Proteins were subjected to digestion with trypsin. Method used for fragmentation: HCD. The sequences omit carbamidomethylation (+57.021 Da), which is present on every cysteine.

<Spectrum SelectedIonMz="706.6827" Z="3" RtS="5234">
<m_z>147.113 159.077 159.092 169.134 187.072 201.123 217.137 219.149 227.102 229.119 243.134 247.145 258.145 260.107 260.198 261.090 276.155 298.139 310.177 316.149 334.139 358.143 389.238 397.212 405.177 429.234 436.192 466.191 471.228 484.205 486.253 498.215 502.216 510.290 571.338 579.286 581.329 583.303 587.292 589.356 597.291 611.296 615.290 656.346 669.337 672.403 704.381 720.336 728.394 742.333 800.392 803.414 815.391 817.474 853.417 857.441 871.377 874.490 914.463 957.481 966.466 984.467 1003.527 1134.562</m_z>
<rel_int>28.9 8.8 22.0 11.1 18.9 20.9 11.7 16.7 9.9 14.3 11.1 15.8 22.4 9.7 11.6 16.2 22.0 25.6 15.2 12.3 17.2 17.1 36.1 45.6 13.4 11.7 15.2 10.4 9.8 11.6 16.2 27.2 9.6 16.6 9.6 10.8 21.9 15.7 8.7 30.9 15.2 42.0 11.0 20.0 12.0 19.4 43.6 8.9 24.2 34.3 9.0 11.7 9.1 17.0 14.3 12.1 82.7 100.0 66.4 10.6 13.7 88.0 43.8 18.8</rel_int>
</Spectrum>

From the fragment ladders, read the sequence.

The 3+ precursor ion, m/z 706.6827, has neutral mass 2117.026 Da.

In the y series, reading runs from the C-terminus and begins at water plus a proton (19.018):
y1 147.113: +128.095 = K
y2 276.155: +129.042 = E
y3 389.238: +113.083 = L/I
y5 589.356: +200.118 = a gap that could be L/I + S, or T + V
y6 704.381: +115.025 = D
y7 817.474: +113.093 = L/I
y8 874.490: +57.016 = G
y9 1003.527: +129.037 = E
y10 1134.562: +131.035 = M
Delta mass, final y ion to intact peptide (MH+): 983.47 = residues not identified by this step

The b ladder begins at 1.007 (a proton) and is read from the N-terminus:
b2 260.107: +259.100 = a gap that could be C(+57.02) + V, or M + Q
b4 498.215: +238.108 = a gap that could be H + T
b5 611.296: +113.081 = L/I
b6 742.333: +131.037 = M
b7 871.377: +129.044 = E
b8 984.467: +113.090 = L/I

These singly charged ions give only part of the sequence: {259.100}{238.108}LMELMEGLD{200.118}LEK. Mass does not tell L from I, so L stands for either.

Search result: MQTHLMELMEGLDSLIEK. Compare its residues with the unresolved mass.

MQ accounts for the 259.100 gap (calc. 259.099).
TH accounts for the 238.108 gap (calc. 238.107).
SL accounts for the 200.118 gap (calc. 200.116).
Its calculated mass is 2117.021 Da, and the precursor gives 2117.026.

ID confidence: 99%
Identified fragments:
* 874.490 = y8
* 984.467 = b8
* 871.377 = b7
* 1003.527 = y9
* 704.381 = y6
* 611.296 = b5
* 389.238 = y3
* 742.333 = b6
* 589.356 = y5
* 147.113 = y1
* 498.215 = b4
* 298.139 = int. LDS-18
* 258.145 = y2-18
* 276.155 = y2
* 201.123 = int. SL
* 187.072 = int. EG
* 1134.562 = y10
* 817.474 = y7
* 261.090 = int. ME
* 583.303 = a5
* 436.192 = b7^2
* 229.119 = int. LD
* 966.466 = b8-18
* 316.149 = int. LDS
* 429.234 = y8-17^2
* 243.134 = int. EL
* 260.107 = b2
* 571.338 = y5-18
* 159.077 = int. EG-28